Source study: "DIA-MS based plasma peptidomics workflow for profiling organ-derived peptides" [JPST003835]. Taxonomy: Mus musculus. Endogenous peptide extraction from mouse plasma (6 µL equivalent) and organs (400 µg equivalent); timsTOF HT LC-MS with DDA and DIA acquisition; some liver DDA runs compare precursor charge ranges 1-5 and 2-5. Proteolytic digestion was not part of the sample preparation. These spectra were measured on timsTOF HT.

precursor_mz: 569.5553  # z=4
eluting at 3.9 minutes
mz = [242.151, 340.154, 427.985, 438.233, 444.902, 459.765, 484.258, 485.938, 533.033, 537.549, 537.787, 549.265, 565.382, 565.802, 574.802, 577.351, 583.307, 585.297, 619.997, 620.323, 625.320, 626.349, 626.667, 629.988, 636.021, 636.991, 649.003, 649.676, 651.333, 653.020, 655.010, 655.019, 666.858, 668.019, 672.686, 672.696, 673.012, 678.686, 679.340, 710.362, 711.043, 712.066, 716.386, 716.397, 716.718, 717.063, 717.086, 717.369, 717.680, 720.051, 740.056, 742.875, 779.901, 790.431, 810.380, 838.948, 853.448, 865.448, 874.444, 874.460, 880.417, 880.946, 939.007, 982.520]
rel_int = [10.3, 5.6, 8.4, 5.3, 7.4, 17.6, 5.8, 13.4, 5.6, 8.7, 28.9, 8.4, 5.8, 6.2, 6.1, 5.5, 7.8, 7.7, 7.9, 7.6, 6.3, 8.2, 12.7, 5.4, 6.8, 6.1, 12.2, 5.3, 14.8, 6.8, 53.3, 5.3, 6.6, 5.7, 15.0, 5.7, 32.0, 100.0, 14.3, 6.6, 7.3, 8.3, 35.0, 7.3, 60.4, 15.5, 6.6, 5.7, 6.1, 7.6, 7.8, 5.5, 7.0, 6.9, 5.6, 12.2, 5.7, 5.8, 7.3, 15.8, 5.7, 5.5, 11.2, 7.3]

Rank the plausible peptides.
GALASQATKDGKNDKKEEEKK (0.99)

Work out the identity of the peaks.
790.431 y6 | 459.765 y7^2 | 666.858 y11^2 | 444.902 y11^3 | 838.948 y14^2 | 874.460 y15^2 | 583.307 y15^3 | 655.010 y17^3 | 678.686 y18^3 | 716.386 y19^3 | 740.056 y20^3 | 242.151 b3 | 679.340 b14^2 | 710.362 b20^3 | 779.901 y13-NH3^2 | 865.448 y15-H2O^2 | 716.718 y19^3+i

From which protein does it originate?
26S proteasome non-ATPase regulatory subunit 4 (Psmd4, O35226), residues 356 to 376.

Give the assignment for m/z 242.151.
m/z 242.151 = b3; the first 3 residues (GAL), charge 1+.

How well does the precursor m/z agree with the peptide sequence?
Using the theoretical m/z of 569.5527, one obtains an error of +4.6 ppm.

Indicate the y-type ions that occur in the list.
y6, y7, y11, y14, y15, y17, y18, y19 and y20.